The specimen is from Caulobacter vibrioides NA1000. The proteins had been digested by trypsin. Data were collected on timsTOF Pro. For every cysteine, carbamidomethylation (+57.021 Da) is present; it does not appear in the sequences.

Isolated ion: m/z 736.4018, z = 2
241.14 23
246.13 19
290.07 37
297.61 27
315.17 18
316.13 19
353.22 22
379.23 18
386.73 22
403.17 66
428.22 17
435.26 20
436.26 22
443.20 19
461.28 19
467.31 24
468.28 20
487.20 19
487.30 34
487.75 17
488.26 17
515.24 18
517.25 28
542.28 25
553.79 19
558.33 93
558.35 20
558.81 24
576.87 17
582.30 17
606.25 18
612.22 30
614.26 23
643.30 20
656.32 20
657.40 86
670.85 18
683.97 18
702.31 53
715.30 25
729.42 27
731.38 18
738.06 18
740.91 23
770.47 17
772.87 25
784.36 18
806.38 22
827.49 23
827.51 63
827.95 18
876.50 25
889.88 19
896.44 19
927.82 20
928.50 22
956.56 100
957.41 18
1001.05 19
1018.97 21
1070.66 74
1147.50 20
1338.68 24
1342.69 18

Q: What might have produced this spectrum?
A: ICELEGIVAAIQR
Match probability: 99%

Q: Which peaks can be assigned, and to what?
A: {"a2": 246.13, "b3": 403.17, "y4": 487.30, "y5": 558.33, "y6": 657.40, "y12-18^2+": 670.85, "b6": 702.31, "y8": 827.51, "b8-18": 896.44, "y9": 956.56}